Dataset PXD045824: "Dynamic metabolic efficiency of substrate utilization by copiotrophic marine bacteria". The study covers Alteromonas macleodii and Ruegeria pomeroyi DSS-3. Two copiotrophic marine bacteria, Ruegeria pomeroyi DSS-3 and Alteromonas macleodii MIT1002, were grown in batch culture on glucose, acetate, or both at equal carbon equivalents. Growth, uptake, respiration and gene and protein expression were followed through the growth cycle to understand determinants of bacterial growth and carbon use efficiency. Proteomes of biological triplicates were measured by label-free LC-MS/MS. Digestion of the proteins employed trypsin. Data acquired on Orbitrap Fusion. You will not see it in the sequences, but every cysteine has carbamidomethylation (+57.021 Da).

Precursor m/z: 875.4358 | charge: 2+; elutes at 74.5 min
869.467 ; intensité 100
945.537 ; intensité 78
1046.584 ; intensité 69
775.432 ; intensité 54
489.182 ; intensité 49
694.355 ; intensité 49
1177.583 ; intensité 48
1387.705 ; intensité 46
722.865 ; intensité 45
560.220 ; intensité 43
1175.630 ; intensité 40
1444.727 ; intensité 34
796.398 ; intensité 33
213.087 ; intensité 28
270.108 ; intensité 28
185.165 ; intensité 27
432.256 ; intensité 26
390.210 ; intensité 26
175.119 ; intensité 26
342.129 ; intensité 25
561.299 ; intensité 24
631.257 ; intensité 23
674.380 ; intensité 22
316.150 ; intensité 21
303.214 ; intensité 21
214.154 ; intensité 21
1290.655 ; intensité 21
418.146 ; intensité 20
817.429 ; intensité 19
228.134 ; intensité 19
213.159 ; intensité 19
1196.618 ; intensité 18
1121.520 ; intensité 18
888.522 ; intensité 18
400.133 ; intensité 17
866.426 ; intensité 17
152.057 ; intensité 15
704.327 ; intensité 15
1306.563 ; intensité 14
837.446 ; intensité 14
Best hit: ASFGPDETGLTLEERK (near certain, 99%)
PTMs: none | Theoretical neutral mass: 1748.8581 Da | Matched intensity: 54% | Backbone bonds with an ion: 13 of 15 | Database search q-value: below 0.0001 | Measured neutral mass: 1748.857 Da | Order not shown by the fragments: A1-S2, R15-K16
Ion assignments:
ion	m/z
internal PD	213.09
internal GPD	270.11
y2	303.21
internal PDE	342.13
y3	432.26
y4	561.30
y5	674.38
y12^2	694.36
y13^2	722.87
y6	775.43
y14^2	796.40
parent-H2O^2	866.43
y7	888.52
y8	945.54
y9	1046.58
y10	1175.63
y11	1290.66
y12	1387.71
y13	1444.73